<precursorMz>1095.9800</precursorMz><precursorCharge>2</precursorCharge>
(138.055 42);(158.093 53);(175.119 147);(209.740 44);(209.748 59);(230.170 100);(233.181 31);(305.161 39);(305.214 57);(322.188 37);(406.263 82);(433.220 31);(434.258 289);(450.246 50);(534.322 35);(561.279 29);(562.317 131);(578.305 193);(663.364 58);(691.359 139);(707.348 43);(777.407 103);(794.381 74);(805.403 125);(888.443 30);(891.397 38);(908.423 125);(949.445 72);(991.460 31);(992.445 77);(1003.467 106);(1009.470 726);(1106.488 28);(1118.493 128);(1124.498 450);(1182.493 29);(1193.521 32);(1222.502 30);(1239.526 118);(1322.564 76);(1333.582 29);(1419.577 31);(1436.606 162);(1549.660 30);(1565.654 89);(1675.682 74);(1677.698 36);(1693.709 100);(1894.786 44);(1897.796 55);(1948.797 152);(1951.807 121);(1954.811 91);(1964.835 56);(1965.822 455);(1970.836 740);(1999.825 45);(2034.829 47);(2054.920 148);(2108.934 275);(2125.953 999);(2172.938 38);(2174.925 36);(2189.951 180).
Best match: (tmtpro)-EQENM(ox)DDTNSEQQFR (0.99)
Elemental formula: C81[13C]7H136N24[15N]2O37S; Calculated mass: 2189.9456 Da; Precursor mass error: -0.1 ppm; Explained intensity: 51%; Bond coverage: 14 of 14; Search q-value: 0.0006; Organism: Homo sapiens
Fragment ions: y1-NH3 at 158.093 | y1 at 175.119 | y2-NH3 at 305.161 | whole tag at 305.214 | y2 at 322.188 | a1 at 406.263 | y3-NH3 at 433.220 | b1 at 434.258 | y3 at 450.246 | a2 at 534.322 | y4-NH3 at 561.279 | b2 at 562.317 | y4 at 578.305 | a3 at 663.364 | b3 at 691.359 | y5 at 707.348 | a4 at 777.407 | y6 at 794.381 | b4 at 805.403 | b5-CH4SO at 888.443 | y7-NH3 at 891.397 | y7 at 908.423 | y8-H2O at 991.460 | y8-NH3 at 992.445 | b6-CH4SO at 1003.467 | y8 at 1009.470 | y9-H2O at 1106.488 | b7-CH4SO at 1118.493 | y9 at 1124.498 | b7 at 1182.493 | y10-NH3 at 1222.502 | y10 at 1239.526 | y11-CH4SO at 1322.564 | b9-CH4SO at 1333.582 | y12-CH4SO at 1436.606 | b11-CH4SO at 1549.660 | y13-CH4SO at 1565.654 | y14-CH4SO at 1693.709 | b14-NH3 at 1999.825

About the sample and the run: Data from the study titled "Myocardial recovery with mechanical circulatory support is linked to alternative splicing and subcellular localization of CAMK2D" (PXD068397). This one is from Homo sapiens. Digestion enzyme: trypsin. Instrument = Q Exactive HF-X. The software merged each recognised isotope cluster into one peak at charge 1.